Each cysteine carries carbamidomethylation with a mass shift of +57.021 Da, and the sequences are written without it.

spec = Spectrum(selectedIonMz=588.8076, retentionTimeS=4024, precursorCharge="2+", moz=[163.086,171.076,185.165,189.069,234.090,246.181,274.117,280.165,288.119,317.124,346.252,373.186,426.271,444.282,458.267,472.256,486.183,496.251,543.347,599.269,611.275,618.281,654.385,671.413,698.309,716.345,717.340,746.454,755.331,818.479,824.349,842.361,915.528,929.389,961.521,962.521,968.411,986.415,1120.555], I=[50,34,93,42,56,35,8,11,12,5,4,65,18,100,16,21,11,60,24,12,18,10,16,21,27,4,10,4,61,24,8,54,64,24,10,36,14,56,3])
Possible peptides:
1) CTPFQVPTVK (firm, 99%)
Modified residues: only the fixed ones; Theoretical neutral mass: 1175.6009 Da; Backbone bonds with an ion: 6 of 9; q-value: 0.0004; From protein: Alpha-2-macroglobulin (LOC106580937, A0ABM3DLD8)
Explained peaks:
* 234.090 = a2
* 246.181 = y2
* 373.186 = int. PFQ
* 426.271 = y4-H2O
* 444.282 = y4
* 458.267 = y8²⁺
* 472.256 = int. PFQV
* 543.347 = y5
* 654.385 = y6-NH3
* 671.413 = y6
* 818.479 = y7
* 915.528 = y8

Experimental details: Derived from Salmo salar. The sample: material: blood plasma. Proteolytic enzyme: trypsin. The experiment used Q Exactive as its mass spectrometer.